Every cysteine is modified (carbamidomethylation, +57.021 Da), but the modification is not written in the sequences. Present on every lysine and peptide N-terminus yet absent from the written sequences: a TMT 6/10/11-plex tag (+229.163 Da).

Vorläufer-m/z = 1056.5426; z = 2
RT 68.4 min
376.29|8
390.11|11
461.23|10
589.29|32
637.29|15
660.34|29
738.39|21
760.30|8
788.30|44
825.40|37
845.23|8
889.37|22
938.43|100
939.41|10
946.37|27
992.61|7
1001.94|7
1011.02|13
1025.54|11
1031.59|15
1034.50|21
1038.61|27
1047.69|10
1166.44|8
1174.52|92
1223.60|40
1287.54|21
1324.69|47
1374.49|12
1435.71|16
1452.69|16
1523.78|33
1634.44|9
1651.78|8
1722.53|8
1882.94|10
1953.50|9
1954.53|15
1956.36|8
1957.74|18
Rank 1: CAQAQTGIDLSTCTK (almost certain, 99%)
PTMs: only the fixed ones; Elemental formula: C81[13C]8H152N22[15N]2O30S2; Precursor mass error: -2.4 ppm; Intensity explained: 78%; Backbone bonds with an ion: 12 of 14; From protein: Cell cycle and apoptosis regulator protein 2 (Ccar2, Q8VDP4); Stretches of unproven order: I8-D9, C13-T14
Fragment annotation:
376.29	y1
390.11	b1
461.23	b2
589.29	b3
637.29	y3
660.34	b4
738.39	y4
760.30	a5
788.30	b5
825.40	y5
889.37	b6
938.43	y6
939.41	y6 M+1
946.37	b7
1047.69	parent-H2O++
1166.44	y8
1174.52	b9
1223.60	y9
1287.54	b10
1324.69	y10
1374.49	b11
1435.71	y11-NH3
1452.69	y11
1523.78	y12
1651.78	y13

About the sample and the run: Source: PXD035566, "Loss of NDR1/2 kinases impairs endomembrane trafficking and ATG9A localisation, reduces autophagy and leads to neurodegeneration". The sample was sourced from Mus musculus. The study asks how loss of the kinases NDR1 and NDR2 in neurons affects brain proteostasis, endocytosis and autophagy. Hippocampi from five neuron-specific Ndr1/2 double knockout mice and five control littermates at postnatal day 20 were TMT 10-plex labelled and analysed for total proteome and phosphoproteome. Only two runs are deposited: one high-pH fraction of the total proteome acquired with two fragmentation methods. The digest was prepared with trypsin. Fragmentation: CID; instrument: Orbitrap Eclipse. Fragments were measured at unit resolution, so match them within 0.5 m/z.